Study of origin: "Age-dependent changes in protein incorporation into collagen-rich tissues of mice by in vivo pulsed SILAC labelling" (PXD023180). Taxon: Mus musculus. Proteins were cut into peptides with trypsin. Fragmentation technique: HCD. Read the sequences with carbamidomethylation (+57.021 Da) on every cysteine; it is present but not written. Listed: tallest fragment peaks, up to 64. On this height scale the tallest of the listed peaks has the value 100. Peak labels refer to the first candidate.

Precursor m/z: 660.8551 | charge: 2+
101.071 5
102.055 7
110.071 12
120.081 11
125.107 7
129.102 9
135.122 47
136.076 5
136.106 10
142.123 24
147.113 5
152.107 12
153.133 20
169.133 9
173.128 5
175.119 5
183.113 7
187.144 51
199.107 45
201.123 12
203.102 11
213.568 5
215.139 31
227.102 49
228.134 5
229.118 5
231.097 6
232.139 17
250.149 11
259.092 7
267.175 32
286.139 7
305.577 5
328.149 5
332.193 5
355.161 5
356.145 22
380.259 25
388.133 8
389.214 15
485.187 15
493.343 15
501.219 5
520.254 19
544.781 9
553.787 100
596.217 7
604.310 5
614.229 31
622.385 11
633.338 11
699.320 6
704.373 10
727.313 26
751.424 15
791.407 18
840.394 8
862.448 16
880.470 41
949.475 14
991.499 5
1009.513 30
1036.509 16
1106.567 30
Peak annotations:
* 153.133 = y1 +K(+6.02)
* 267.175 = y2 +N
* 380.259 = y3 +L
* 493.343 = y4 +I
* 622.385 = y5 +E
* 751.424 = y6 +E
* 880.470 = y7 +E
* 1009.513 = y8 +E
* 1106.567 = y9 +P
* 553.787 = y9^2
* 604.310 = y10^2 +T
* 215.139 = b2 +LT
* 699.320 = b6
* 135.122 = y1-18
* 136.106 = y1-17
* 250.149 = y2-17
* 991.499 = y8-18
* 544.781 = y9-18^2
* 1036.509 = b9-18
* 187.144 = a2
* 199.107 = TP internal
* 227.102 = PE internal
* 228.134 = LN internal
* 231.097 = EE-28 internal
* 259.092 = EE internal
* 328.149 = TPE internal
* 356.145 = PEE internal
* 388.133 = EEE internal
* 485.187 = PEEE internal
* 501.219 = EEEI internal
* 614.229 = PEEEE internal
* 727.313 = PEEEEI internal
* 102.055 = immonium E
Leading candidate: LTPEEEEILNK(+6.02), 0.99
Mods: a heavy SILAC label on K11; Calculated monoisotopic mass: 1319.6916 Da; Mass error: +3.1 ppm; Share of listed intensity explained: 71%; Cleavages seen: 10 of 10; From protein: Small ribosomal subunit protein eS8 (Rps8, P62242); Residues: 129-139; Species: Mus musculus; Neutral mass: 1319.696 Da; Residues the ladder does not order: none